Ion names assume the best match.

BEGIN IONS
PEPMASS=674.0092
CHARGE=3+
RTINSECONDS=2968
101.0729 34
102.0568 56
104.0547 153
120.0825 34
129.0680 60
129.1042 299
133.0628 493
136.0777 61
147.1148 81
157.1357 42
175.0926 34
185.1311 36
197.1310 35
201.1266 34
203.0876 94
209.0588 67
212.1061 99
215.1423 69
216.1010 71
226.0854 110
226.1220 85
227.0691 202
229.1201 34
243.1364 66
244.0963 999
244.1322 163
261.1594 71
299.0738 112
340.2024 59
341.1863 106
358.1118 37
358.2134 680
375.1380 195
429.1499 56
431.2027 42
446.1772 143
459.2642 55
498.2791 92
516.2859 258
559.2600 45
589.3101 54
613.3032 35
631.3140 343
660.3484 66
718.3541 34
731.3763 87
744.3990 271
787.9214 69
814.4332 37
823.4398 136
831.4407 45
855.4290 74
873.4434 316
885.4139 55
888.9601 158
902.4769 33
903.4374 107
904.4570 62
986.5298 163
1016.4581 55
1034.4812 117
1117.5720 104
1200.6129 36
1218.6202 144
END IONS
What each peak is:
m/z 147.11: y1 +K
m/z 261.16: y2 +N
m/z 358.21: y3 +P
m/z 459.26: y4 +T
m/z 516.29: y5 +G
m/z 631.31: y6 +D
m/z 744.40: y7 +L
m/z 873.44: y8 +E
m/z 986.53: y9 +I
m/z 1117.57: y10 +M
m/z 1218.62: y11 +T
m/z 731.38: y13++ +DK
m/z 787.92: y14++ +I
m/z 823.44: y15++ +A
m/z 888.96: y16++ +M
m/z 244.10: b2 +DQ
m/z 375.14: b3 +M
m/z 446.18: b4 +A
m/z 559.26: b5 +I
m/z 903.44: b8 +DKT
m/z 1034.48: b9 +M
m/z 129.10: y1-H2O
m/z 244.13: y2-NH3
m/z 340.20: y3-H2O
m/z 341.19: y3-NH3
m/z 498.28: y5-H2O
m/z 613.30: y6-H2O
m/z 855.43: y8-H2O
m/z 1200.61: y11-H2O
m/z 814.43: y15-H2O++
m/z 226.09: b2-H2O
m/z 227.07: b2-NH3
m/z 358.11: b3-NH3
m/z 429.15: b4-NH3
m/z 216.10: a2
m/z 157.14: internal AI-CO
m/z 175.09: internal MA-CO
m/z 185.13: internal AI
m/z 201.13: internal ID-CO
m/z 203.09: internal MA
m/z 212.11: internal PN
m/z 215.14: internal IE-CO
m/z 229.12: internal ID
m/z 243.14: internal IE
m/z 431.20: internal MAID
m/z 101.07: Q immonium
m/z 102.06: E immonium
m/z 104.05: M immonium
Peptide matches:
- DQMAIDKTMIELDGTPNK (prob. 0.90)
Formula: C84H142N22O31S2
Mass error: +20.0 ppm
Matched intensity: 83%
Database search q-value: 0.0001
Stretches of unproven order: D1-Q2, D6-K7

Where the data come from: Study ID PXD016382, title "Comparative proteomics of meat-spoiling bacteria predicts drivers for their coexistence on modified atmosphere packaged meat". Protein cleavage by trypsin. Data were collected with HCD fragmentation on Q Exactive HF-X.